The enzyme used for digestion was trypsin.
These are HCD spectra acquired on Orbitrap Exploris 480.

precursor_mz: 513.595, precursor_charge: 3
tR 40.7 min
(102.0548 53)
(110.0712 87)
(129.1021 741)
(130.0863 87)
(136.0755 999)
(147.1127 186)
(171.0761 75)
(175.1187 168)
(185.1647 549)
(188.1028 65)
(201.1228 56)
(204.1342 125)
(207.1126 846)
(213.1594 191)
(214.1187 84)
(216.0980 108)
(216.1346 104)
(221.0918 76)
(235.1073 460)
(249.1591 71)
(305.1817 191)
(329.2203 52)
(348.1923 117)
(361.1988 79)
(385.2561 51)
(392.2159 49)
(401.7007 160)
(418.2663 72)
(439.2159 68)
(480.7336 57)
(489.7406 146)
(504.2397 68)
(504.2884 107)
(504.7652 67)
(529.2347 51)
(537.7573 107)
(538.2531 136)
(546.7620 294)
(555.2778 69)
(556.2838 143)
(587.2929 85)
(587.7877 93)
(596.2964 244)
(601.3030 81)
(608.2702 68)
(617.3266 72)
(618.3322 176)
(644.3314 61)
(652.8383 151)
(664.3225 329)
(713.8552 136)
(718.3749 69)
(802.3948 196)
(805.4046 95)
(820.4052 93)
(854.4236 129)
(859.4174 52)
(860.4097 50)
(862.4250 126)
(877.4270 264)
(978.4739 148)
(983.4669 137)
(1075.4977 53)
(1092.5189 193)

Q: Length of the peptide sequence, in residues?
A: The peptide has 14 residues.

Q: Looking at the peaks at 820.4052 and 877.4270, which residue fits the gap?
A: The residue mass of glycine (G) is 57.0215, which matches the gap of 57.0218.

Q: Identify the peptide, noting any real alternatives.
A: AYLVNTGW(ox)NGSGKR - high

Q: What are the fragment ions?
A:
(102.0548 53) ?
(110.0712 87) ?
(129.1021 741) ?
(130.0863 87) ?
(136.0755 999) imm(Y)
(147.1127 186) ?
(171.0761 75) ?
(175.1187 168) y1
(185.1647 549) int(LV-CO)
(188.1028 65) int(NT-CO)
(201.1228 56) ?
(204.1342 125) ?
(207.1126 846) a2
(213.1594 191) int(LV)
(214.1187 84) int(VN)
(216.0980 108) int(NT)
(216.1346 104) ?
(221.0918 76) ?
(235.1073 460) b2
(249.1591 71) ?
(305.1817 191) ?
(329.2203 52) ?
(348.1923 117) b3
(361.1988 79) ?
(385.2561 51) ?
(392.2159 49) ?
(401.7007 160) y7-H2O^2
(418.2663 72) ?
(439.2159 68) y8^2
(480.7336 57) y9-H2O^2
(489.7406 146) y9^2
(504.2397 68) ?
(504.2884 107) y5
(504.7652 67) ?
(529.2347 51) ?
(537.7573 107) y10-H2O^2
(538.2531 136) y10-NH3^2
(546.7620 294) y10^2
(555.2778 69) ?
(556.2838 143) ?
(587.2929 85) y11-H2O^2
(587.7877 93) y11-NH3^2
(596.2964 244) y11^2
(601.3030 81) y6-NH3
(608.2702 68) ?
(617.3266 72) ?
(618.3322 176) y6
(644.3314 61) ?
(652.8383 151) y12^2
(664.3225 329) ?
(713.8552 136) ?
(718.3749 69) ?
(802.3948 196) y7-H2O
(805.4046 95) ?
(820.4052 93) y7
(854.4236 129) ?
(859.4174 52) y8-H2O
(860.4097 50) ?
(862.4250 126) ?
(877.4270 264) y8
(978.4739 148) y9
(983.4669 137) ?
(1075.4977 53) ?
(1092.5189 193) b10

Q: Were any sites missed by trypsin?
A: 1, after K13.

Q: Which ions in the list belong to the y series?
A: y1, y5, y6, y7, y8, y9, y10, y11 and y12.

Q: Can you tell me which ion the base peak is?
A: The peak at m/z 136.0755 is assigned to imm(Y), which represents the immonium ion of tyrosine.

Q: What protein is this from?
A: Phosphoenolpyruvate carboxykinase (ATP) (pckA, A6LFQ4, Parabacteroides distasonis), residues 431 to 444; number of other genes with the same peptide: 2.